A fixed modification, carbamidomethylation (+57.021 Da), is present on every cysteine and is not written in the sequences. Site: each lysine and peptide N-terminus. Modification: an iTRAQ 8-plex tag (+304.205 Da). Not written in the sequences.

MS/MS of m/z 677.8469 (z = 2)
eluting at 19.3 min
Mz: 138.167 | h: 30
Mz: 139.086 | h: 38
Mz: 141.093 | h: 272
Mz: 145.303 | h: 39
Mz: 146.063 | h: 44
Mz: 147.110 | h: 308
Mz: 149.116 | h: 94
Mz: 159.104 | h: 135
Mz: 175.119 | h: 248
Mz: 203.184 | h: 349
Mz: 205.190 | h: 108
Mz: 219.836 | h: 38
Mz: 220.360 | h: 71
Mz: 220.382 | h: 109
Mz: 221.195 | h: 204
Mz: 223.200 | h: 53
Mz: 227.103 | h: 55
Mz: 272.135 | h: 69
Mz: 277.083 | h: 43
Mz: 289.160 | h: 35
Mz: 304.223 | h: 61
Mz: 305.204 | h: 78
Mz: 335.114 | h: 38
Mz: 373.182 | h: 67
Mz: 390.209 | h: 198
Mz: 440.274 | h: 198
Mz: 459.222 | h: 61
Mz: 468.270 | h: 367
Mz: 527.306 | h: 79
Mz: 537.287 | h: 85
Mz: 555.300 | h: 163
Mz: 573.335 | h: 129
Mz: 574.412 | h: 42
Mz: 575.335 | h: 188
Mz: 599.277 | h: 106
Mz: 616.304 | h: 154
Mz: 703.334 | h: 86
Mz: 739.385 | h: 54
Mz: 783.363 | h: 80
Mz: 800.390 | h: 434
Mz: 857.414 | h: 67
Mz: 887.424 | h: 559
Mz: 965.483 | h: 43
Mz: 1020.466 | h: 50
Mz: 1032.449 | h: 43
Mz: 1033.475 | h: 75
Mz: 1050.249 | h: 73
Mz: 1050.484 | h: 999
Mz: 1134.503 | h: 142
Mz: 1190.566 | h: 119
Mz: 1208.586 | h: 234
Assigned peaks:
ion	m/z
y1	175.119
y2	289.160
y3	390.209
y5	616.304
y6	703.334
y7	800.390
y8	887.424
b1	468.270
b2	555.300
b4	739.385
b6	965.483
y2-NH3	272.135
y3-NH3	373.182
y5-NH3	599.277
y7-NH3	783.363
a1	440.274
a2	527.306
Ranked matches: {"YSPSPETNR": "high, 99%"}
Modified residues: only the fixed ones | Precursor error: -2.9 ppm | Share of listed intensity explained: 40% | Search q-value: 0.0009 | From protein: Xaa-Pro aminopeptidase 2 (C7M84_012074, A0A423UA16) | Location: 327-335 | Organism: Penaeus vannamei | Order not shown by the fragments: P5-E6

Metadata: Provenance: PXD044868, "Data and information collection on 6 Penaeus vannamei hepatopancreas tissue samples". The analysed material came from Penaeus vannamei. Proteins were proteolysed with trypsin. The spectra were recorded on Q Exactive HF.